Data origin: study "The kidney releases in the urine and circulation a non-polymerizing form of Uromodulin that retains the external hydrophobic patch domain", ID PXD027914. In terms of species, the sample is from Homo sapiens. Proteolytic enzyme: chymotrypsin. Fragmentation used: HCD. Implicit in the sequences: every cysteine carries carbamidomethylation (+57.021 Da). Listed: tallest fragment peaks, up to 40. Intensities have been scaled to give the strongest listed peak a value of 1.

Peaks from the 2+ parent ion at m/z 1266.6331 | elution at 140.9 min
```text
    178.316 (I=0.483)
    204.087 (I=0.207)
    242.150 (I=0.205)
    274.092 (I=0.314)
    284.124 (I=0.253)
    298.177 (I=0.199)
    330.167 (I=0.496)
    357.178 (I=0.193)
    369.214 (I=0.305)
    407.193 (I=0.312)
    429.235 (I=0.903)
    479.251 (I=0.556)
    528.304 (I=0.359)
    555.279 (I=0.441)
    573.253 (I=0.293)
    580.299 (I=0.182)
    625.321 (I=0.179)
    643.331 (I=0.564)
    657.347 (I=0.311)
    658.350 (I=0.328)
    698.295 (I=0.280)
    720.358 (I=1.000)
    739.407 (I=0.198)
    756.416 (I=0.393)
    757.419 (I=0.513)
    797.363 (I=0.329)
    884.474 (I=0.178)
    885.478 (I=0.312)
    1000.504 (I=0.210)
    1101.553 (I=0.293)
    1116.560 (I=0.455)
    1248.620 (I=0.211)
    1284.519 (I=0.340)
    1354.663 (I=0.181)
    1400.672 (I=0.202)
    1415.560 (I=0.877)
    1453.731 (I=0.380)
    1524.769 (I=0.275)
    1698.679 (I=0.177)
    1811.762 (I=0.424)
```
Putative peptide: DIARQVADEGDALVAGGVSQTPSYL
Estimated probability: 60%
Precursor neutral mass: 2531.252 Da
Ions assigned:
479.251,y4
580.299,y5
1354.663,b13
1453.731,b14
1524.769,b15